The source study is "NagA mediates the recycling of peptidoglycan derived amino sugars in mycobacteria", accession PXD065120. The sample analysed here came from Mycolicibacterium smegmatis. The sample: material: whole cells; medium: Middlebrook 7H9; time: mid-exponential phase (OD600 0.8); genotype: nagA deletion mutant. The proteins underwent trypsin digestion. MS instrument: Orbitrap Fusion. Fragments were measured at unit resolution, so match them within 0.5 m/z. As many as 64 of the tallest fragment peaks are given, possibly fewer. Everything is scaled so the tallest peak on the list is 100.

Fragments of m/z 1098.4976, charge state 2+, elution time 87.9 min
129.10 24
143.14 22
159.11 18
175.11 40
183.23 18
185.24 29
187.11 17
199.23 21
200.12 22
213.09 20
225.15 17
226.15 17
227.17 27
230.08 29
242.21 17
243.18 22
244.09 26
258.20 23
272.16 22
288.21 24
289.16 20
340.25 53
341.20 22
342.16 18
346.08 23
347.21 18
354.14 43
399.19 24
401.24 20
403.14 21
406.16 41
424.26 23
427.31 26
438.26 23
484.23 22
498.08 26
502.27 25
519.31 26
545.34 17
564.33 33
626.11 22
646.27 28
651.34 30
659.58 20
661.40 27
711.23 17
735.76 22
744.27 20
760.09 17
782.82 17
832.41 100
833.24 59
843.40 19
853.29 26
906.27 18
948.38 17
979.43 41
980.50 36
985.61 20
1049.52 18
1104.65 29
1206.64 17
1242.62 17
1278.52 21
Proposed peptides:
- AATQFADDVAAGVFPAEEHSY [90%]
PTMs: none
Elemental formula: C98H138N24O34
Calculated mass: 2194.9807 Da
Mass error: -0.0 ppm
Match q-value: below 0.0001
From protein: 3-methyl-2-oxobutanoate hydroxymethyltransferase (panB, A0R087)
Location: 267-287
Observed mass: 2194.981 Da
Stretches of unproven order: Q4-F5, A6-A10, A11-V13, P15-E18, H19-Y21
Peak labels:
406.16 y3
832.41 y7
979.43 y8
1206.64 y11
143.14 b2
244.09 b3
519.31 b5
646.27 y5-H2O
354.14 b4-H2O
502.27 b5-NH3
833.24 y7+i